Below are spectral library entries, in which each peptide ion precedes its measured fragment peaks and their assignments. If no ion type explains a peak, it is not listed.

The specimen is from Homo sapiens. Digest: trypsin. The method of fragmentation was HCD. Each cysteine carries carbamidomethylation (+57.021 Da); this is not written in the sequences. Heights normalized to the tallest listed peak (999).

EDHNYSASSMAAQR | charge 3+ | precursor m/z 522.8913
110.072 [63] <imm H>; 136.076 [115] <imm Y>; 143.082 [74] <int AA>; 175.119 [144] <y1>; 191.085 [61] <int SM-CO>; 200.103 [34] <int AQ>; 219.080 [41] <int SM>; 286.152 [86] <y2-NH3>; 303.178 [69] <y2>; 364.124 [59] <b3-H2O>;
364.636 [45] <b6-H2O(2+)>; 374.215 [426] <y3>; 382.138 [70] <b3>; 400.155 [38] <b7-H2O(2+)>; 428.227 [42] <y4-NH3>; 445.252 [999] <y4>; 478.171 [129] <b4-H2O>; 496.178 [80] <b4>; 576.294 [421] <y5>; 641.233 [68] <b5-H2O>;
659.243 [123] <b5>; 663.325 [340] <y6>; 728.264 [159] <b6-H2O>; 746.273 [111] <b6>; 750.357 [215] <y7>; 799.301 [115] <b7-H2O>; 817.312 [106] <b7>; 821.397 [49] <y8>; 886.338 [75] <b8-H2O>; 904.343 [43] <b8>;
973.367 [111] <b9-H2O>; 991.377 [45] <b9>
Reliability: 0.99

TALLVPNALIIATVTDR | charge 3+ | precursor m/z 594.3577
145.097 [382] <a2>; 173.093 [566] <b2>; 175.120 [554] <y1>; 199.181 [237] <int LL-CO>; 212.104 [301] <int PN>; 227.176 [179] <int LL>; 268.168 [101] <b3-H2O>; 283.141 [582] <int PNA>; 286.177 [545] <b3>; 374.168 [104] <y3-NH3>;
381.250 [120] <b4-H2O>; 385.246 [103] <int IATV>; 391.195 [271] <y3>; 396.225 [433] <int PNAL>; 399.261 [230] <b4>; 490.262 [304] <y4>; 498.331 [234] <b5>; 509.310 [215] <int PNALI>; 591.311 [776] <y5>; 644.337 [175] <y6-H2O>;
662.348 [999] <y6>; 757.422 [211] <y7-H2O>; 775.433 [808] <y7>; 780.466 [171] <b8>; 870.508 [115] <y8-H2O>; 888.517 [373] <y8>; 893.541 [108] <b9>; 1001.599 [100] <y9>
Reliability: 0.99